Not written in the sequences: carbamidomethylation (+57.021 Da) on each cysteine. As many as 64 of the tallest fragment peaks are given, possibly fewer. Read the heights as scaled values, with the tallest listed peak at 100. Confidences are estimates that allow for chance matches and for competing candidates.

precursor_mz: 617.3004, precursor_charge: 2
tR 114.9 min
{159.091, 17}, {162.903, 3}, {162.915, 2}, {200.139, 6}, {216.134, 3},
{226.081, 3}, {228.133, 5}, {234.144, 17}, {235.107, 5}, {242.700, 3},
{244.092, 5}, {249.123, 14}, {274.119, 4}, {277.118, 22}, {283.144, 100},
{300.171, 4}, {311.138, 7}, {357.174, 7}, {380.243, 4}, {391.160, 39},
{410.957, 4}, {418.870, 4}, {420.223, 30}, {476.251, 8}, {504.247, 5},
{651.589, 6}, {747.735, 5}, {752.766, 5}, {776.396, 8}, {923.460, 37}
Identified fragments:
mz,ion
234.144,y2
420.223,y3
776.396,y6
923.460,y7
311.138,b2
216.134,y2-H2O
283.144,a2
200.139,internal NL-CO
226.081,internal EN-H2O
228.133,internal NL
244.092,internal EN
249.123,internal FE-CO
274.119,internal WS
277.118,internal FE
300.171,internal LW
357.174,internal ENL
391.160,internal FEN
504.247,internal FENL
159.091,W immonium
Interpretation: FYFENLWSK
Estimated probability: 99%
Alternative assignments: nothing close
PTMs: none; Chemical formula: C62H80N12O15; Precursor error: -0.3 ppm; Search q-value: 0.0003

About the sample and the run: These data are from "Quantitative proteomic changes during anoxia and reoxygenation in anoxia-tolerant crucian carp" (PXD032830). Protein digestion was performed with trypsin. Acquired on Q Exactive.